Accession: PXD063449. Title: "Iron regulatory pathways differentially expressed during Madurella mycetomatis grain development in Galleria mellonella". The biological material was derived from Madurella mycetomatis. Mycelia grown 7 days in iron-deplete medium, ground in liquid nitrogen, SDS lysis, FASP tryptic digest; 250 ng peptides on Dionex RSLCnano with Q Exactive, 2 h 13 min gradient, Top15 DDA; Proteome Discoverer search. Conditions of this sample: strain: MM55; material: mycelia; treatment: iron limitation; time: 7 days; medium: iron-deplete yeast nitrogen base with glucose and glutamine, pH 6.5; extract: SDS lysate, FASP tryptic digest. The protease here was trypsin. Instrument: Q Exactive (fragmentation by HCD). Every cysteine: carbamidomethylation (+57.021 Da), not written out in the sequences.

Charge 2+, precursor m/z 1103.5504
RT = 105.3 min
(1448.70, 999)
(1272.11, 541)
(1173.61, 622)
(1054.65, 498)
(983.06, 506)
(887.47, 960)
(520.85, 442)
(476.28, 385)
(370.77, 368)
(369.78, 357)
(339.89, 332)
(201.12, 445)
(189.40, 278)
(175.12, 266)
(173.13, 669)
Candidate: SIEIDSLFEGIDFYTSITR - 0.90
Mods: none
Theoretical neutral mass: 2205.0841 Da
Intensity explained: 49%
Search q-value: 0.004
Source protein: Heat shock 70 kDa protein (MMYC01_202034, A0A175WDC7)
Protein positions: 269-287
Observed mass: 2205.086 Da
Residues whose order the peaks leave open: S1-I2, E3-L7, F8-D12, F13-T15, S16-T18
Assignments:
  173.13 a2
  175.12 y1
  201.12 b2
  476.28 y4
  887.47 y7
  1448.70 y12